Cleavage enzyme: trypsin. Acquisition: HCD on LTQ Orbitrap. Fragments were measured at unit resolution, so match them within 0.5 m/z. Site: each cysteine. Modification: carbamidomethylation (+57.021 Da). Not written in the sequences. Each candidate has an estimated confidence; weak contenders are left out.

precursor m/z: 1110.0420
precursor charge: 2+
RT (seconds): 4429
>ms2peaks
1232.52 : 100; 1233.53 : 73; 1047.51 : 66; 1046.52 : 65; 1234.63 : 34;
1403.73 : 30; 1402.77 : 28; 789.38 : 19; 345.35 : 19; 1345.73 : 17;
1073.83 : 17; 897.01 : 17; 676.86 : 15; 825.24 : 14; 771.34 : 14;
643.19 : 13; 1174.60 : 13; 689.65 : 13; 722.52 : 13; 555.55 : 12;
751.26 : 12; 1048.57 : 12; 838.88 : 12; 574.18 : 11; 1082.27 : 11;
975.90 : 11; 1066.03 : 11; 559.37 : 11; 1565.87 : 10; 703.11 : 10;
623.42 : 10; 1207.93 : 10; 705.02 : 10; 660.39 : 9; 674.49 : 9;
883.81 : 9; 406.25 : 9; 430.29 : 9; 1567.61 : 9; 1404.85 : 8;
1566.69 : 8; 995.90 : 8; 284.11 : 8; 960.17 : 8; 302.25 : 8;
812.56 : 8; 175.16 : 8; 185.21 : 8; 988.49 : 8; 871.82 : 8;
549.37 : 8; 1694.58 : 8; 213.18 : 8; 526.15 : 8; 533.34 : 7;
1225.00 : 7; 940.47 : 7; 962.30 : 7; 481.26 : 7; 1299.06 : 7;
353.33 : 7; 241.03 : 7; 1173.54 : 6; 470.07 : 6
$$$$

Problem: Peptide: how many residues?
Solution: Its length is 20 residues.

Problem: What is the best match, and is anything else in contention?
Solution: VLAQNQYGIGEPCETVDAVR [secure]

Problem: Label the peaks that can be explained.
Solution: 175.16 y1+, 185.21 a2+, 213.18 b2+, 284.11 b3+, 345.35 y3+, 526.15 b5+, 559.37 y5+, 660.39 y6+, 771.34 y7-H2O+, 789.38 y7+, 1046.52 y9+, 1173.54 b11+, 1232.52 y11+, 1233.53 y11+ iso1, 1345.73 y12+, 1402.77 y13+, 1403.73 y13+ iso1, 1565.87 y14+, 1566.69 y14+ iso1

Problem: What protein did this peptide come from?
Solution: Titin isoform X1 (ttn.1, A0AC58GHJ4), residues 14182 to 14201.

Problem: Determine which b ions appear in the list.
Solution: b2, b3, b5 and b11.

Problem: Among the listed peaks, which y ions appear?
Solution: y1, y3, y5, y6, y7, y9, y11, y12, y13 and y14.

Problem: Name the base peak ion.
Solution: The peak at m/z 1232.52 is assigned to y11+, which represents the last 11 residues (GEPCETVDAVR), charge 1+.